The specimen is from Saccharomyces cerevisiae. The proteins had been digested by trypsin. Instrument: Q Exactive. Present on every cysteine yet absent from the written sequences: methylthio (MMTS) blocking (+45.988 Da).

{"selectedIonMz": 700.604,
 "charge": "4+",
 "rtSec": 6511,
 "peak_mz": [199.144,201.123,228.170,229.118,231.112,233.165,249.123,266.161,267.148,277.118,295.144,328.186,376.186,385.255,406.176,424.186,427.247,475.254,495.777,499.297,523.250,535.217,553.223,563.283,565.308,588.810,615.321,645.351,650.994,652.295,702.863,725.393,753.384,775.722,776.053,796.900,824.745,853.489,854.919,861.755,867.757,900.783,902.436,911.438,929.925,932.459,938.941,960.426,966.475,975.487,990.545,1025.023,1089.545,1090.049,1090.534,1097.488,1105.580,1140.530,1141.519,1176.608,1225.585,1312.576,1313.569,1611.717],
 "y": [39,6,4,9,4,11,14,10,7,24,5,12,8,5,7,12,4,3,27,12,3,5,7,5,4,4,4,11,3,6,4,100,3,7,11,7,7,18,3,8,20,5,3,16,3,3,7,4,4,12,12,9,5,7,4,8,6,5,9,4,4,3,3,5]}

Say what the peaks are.
y3 385.255, y4 499.297, y6 725.393, y7 853.489, y7²⁺ 427.247, y8 990.545, y8²⁺ 495.777, y9 1105.580, y10 1176.608, y10²⁺ 588.810, y11²⁺ 645.351, y12²⁺ 702.863, y13²⁺ 753.384, y14²⁺ 796.900, y16²⁺ 911.438, y17²⁺ 975.487, y18²⁺ 1025.023, y19²⁺ 1089.545, y20³⁺ 775.722, y21³⁺ 824.745, y22³⁺ 867.757, y23³⁺ 900.783, b2 199.144, b3 328.186, b4 475.254, y16-H2O²⁺ 902.436, y17-H2O²⁺ 966.475, internal-VE-CO 201.123, internal-VK 228.170, internal-VE 229.118, internal-EF-CO 249.123, internal-HK 266.161, internal-FF-CO 267.148, internal-EF 277.118, internal-FF 295.144, internal-VEF 376.186, internal-EFF-H2O 406.176, internal-EFF 424.186, internal-VEFF 523.250, y20³⁺ M+1 776.053, y19²⁺ M+1 1090.049

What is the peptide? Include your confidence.
VVEFFEVKNDSTDLADHKPENPIR
ID confidence: 99%
Other contenders: nothing close

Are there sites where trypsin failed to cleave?
The sequence shows 1: after K8.

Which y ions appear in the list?
y3, y4, y6, y7, y8, y9, y10, y11, y12, y13, y14, y16, y17, y18, y19, y20, y21, y22 and y23.